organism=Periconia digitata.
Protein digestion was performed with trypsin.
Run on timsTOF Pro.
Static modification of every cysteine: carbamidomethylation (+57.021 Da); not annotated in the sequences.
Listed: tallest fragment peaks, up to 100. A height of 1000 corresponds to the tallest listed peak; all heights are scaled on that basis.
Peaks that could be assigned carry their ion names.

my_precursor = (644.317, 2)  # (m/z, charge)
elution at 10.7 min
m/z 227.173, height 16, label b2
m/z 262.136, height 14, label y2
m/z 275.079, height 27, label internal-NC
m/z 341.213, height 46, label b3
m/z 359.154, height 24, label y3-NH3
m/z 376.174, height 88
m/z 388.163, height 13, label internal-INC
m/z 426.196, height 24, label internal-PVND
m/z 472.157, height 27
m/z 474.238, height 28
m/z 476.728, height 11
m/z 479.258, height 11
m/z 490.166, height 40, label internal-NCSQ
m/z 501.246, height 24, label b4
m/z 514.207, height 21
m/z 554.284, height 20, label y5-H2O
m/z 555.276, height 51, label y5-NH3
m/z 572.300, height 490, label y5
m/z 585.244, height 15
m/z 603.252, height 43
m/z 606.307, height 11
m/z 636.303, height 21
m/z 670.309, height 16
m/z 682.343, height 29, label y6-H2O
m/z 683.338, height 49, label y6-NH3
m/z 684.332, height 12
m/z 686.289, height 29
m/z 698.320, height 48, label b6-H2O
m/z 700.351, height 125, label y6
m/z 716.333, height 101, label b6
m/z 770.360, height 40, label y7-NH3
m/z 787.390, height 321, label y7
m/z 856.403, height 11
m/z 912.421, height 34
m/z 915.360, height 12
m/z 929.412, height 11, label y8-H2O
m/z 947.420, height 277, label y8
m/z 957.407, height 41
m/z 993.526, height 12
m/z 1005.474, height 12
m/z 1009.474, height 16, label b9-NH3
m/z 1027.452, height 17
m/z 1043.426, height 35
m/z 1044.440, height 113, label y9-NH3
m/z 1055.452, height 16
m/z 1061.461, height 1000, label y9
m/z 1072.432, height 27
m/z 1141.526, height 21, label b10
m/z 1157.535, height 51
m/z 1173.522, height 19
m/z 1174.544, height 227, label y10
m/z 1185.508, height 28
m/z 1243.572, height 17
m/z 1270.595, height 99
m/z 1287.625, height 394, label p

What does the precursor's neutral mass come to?
Applying (m/z − 1.00728) × 2 yields 1286.619 Da.

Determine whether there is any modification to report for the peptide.
The answer is no.

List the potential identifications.
1) IINCSQPVNDK | 99%